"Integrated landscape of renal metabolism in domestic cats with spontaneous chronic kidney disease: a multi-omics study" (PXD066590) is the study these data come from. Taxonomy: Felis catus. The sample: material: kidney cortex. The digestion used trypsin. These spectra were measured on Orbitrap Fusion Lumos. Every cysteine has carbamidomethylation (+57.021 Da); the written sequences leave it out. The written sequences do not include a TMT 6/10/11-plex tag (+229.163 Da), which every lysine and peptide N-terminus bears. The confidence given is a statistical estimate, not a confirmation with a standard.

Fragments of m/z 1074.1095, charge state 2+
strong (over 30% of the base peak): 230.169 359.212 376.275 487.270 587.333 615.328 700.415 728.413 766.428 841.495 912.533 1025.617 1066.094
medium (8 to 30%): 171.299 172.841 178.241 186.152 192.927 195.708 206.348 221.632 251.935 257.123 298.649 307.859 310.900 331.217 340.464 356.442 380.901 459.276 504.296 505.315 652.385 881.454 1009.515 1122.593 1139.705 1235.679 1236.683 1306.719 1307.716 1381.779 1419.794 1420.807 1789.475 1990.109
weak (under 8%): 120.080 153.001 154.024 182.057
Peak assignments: 376.275 y1 +K | 505.315 y2 +E | 652.385 y3 +F | 766.428 y4 +N | 881.454 y5 +D | 1009.515 y6 +Q | 1122.593 y7 +L | 1235.679 y8 +L | 1306.719 y9 +A | 1419.794 y10 +L | 359.212 b1 +E | 487.270 b2 +Q | 615.328 b3 +Q | 728.413 b4 +I | 841.495 b5 +L | 912.533 b6 +A | 1025.617 b7 +L | 1381.779 b10 +LQD | 331.217 a1 | 459.276 a2 | 587.333 a3 | 700.415 a4 | 257.123 QQ internal | 120.080 immonium F | 230.169 cleaved tag | 1307.716 y9 M+1
Best match: EQQILALLQDNFEK
Probability correct: 99%
Other contenders: none close
Molecular formula: C91[13C]8H161N21[15N]2O29
Calculated monoisotopic mass: 2146.2040 Da
Error: +0.2 ppm
Intensity explained: 75%
Bonds covered: 13 of 13
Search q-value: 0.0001
Protein match: Endoribonuclease LACTB2 (LACTB2, A0ABI7W6X0)
Location: 221-234
Precursor neutral mass: 2146.204 Da
Stretches of unproven order: none